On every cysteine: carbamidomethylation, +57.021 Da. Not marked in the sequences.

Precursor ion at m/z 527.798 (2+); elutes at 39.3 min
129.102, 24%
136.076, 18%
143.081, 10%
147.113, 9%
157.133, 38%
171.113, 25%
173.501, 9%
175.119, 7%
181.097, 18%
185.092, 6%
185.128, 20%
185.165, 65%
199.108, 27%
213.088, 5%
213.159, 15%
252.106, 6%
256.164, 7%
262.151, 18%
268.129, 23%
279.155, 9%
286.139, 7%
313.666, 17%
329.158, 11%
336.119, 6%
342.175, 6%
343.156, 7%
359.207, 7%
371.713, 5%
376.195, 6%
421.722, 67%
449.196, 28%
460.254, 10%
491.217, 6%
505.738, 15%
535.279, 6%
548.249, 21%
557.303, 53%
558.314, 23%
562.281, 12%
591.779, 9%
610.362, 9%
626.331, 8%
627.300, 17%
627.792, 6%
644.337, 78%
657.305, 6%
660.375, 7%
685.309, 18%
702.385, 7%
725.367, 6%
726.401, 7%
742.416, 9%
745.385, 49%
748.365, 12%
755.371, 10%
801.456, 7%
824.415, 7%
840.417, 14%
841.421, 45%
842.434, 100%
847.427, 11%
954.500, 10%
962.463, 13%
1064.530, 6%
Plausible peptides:
- VLPTSPTSPR (very strong)
PTMs: none
Formula: C46H79N13O15
Share of listed intensity explained: 53%
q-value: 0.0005
Interpreted peaks: 171.11 [internal-PT-CO], 175.12 [y1], 181.10 [internal-PT-H2O], 185.09 [internal-SP], 185.17 [a2], 199.11 [internal-PT], 213.16 [b2], 268.13 [internal-PTS-H2O], 279.16 [y5++], 286.14 [internal-PTS], 313.67 [y6-H2O++], 342.18 [y3-NH3], 359.21 [y3], 421.72 [y8++], 460.25 [y4], 557.30 [y5], 626.33 [y6-H2O], 644.34 [y6], 745.39 [y7], 824.42 [y8-H2O], 842.43 [y8]

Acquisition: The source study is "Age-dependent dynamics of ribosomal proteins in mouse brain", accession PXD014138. The sample material stems from Mus musculus. Sample details: strain: CD-1 IGS. Peptides were generated by digestion with trypsin. Instrument: Orbitrap Fusion.